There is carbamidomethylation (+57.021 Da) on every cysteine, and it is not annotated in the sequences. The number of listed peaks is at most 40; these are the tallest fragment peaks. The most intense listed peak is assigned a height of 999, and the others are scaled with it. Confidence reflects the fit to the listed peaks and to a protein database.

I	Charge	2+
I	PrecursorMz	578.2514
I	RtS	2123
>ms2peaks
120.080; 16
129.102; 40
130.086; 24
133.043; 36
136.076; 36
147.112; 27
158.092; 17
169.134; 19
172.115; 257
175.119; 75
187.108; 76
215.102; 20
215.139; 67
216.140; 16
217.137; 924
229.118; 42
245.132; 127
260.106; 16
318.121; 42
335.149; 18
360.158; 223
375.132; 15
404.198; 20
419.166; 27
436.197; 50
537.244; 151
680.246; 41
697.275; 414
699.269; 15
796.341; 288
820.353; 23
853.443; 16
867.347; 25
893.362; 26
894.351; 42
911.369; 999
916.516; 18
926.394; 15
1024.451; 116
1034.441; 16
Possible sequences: {"MIDVCTTCR": "99%"}
Mods: only the fixed ones; Chemical formula: C44H78N14O16S3; Share of listed intensity explained: 85%; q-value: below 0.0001; Organism: Homo sapiens; Neutral mass: 1154.488 Da; Specificity: one end was not made by the enzyme; Order taken from the database: none
Fragment assignments: 175.119 is y1, 335.149 is y2, 436.197 is y3, 537.244 is y4, 697.275 is y5, 796.341 is y6, 911.369 is y7, 1024.451 is y8, 245.132 is b2, 360.158 is b3, 158.092 is y1-17, 318.121 is y2-17, 419.166 is y3-17, 680.246 is y5-17, 893.362 is y7-18, 894.351 is y7-17, 217.137 is a2, 187.108 is internal DV-28, 215.102 is internal DV, 229.118 is internal ID, 260.106 is internal VC, 375.132 is internal DVC, 133.043 is imm(C(cam))

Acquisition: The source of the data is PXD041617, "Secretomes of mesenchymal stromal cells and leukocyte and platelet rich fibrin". The sample was obtained from Homo sapiens. The sample: material: L-PRF conditioned medium; extract: conditioned medium, 3 kDa ultrafiltration. Cleavage enzyme: trypsin. These are HCD spectra acquired on LTQ Orbitrap Elite.